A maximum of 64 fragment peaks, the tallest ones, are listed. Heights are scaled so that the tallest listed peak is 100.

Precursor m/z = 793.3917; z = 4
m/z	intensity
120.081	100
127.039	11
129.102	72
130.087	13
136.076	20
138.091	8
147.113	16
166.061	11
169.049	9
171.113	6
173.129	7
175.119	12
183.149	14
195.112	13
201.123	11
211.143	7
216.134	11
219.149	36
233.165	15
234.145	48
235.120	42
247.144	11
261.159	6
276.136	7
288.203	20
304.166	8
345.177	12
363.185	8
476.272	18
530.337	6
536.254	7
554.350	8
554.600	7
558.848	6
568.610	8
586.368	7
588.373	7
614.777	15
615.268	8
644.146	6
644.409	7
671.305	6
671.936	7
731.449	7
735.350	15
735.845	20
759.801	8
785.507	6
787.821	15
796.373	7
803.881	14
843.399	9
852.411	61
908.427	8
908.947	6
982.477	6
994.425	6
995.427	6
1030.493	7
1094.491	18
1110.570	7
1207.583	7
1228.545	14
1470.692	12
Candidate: VFGAM(ox)KGASDGGIFIPHSGNRFPGYDIESK
Estimated probability: 0.90
Molecular formula: C142H212N38O43S; Theoretical neutral mass: 3169.5291 Da; Error: +2.7 ppm; Explained intensity: 70%; Backbone bonds with an ion: 13 of 29; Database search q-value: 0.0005
Peak assignments:
120.081	100	imm(F)
127.039	11	?
129.102	72	y1-H2O
130.087	13	y1-NH3
136.076	20	imm(Y)
138.091	8	?
147.113	16	y1
166.061	11	?
169.049	9	?
171.113	6	GI internal
173.129	7	?
175.119	12	?
183.149	14	IP-CO internal
195.112	13	?
201.123	11	?
211.143	7	IP internal
216.134	11	y2-H2O
219.149	36	a2
233.165	15	IF-CO internal
234.145	48	y2
235.120	42	PH internal
247.144	11	b2
261.159	6	IF internal
276.136	7	M(ox)K internal
288.203	20	?
304.166	8	b3
345.177	12	y3-H2O
363.185	8	y3
476.272	18	y4
530.337	6	?
536.254	7	y14 3+
554.350	8	?
554.600	7	?
558.848	6	?
568.610	8	y15 3+
586.368	7	?
588.373	7	?
614.777	15	?
615.268	8	?
644.146	6	?
644.409	7	?
671.305	6	?
671.936	7	?
731.449	7	?
735.350	15	y13 2+
735.845	20	y13 2+ 13C
759.801	8	?
785.507	6	?
787.821	15	?
796.373	7	?
803.881	14	y14 2+
843.399	9	y15-H2O 2+
852.411	61	y15 2+
908.427	8	y8
908.947	6	y16 2+
982.477	6	y17 2+
994.425	6	?
995.427	6	?
1030.493	7	b12-CH4SO
1094.491	18	b12
1110.570	7	?
1207.583	7	b13
1228.545	14	?
1470.692	12	?

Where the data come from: Peptides were produced with trypsin as the protease. These are HCD spectra acquired on Q Exactive.